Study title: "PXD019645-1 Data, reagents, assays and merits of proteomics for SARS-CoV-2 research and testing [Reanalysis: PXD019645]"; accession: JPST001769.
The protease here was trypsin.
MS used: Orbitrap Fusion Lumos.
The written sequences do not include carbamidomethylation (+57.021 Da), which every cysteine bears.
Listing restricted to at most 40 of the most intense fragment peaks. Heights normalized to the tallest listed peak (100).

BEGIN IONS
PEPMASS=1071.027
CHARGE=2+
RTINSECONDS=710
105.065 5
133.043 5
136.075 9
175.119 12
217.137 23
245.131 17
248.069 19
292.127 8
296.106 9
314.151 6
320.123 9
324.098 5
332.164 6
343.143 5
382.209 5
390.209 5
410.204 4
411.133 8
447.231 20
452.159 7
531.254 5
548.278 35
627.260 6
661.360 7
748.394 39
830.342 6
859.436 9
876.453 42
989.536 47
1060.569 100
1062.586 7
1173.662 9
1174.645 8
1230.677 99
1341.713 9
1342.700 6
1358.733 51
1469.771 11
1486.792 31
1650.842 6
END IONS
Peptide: MLSCYQQGIALQSITGSQR
Confidence: 0.99
Modified residues: only the fixed ones
Molecular formula: C89H149N27O30S2
Explained intensity: 89%
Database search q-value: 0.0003
Observed mass: 2140.039 Da
Order taken from the database: M1-L2, C4-Y5, S17-Q18
Matched peaks: 133.043: immonium C(cam), 136.075: immonium Y, 175.119: y1, 217.137: a2, 245.131: b2, 248.069: SC internal, 292.127: YQ internal, 296.106: CY-CO internal, 314.151: b3-H2O, 324.098: CY internal, 332.164: b3, 390.209: y3, 411.133: SCY internal, 447.231: y4, 452.159: CYQ internal, 531.254: y5-NH3, 548.278: y5, 661.360: y6, 748.394: y7, 876.453: y8, 989.536: y9, 1060.569: y10, 1173.662: y11, 1230.677: y12, 1341.713: y13-NH3, 1358.733: y13, 1469.771: y14-NH3, 1486.792: y14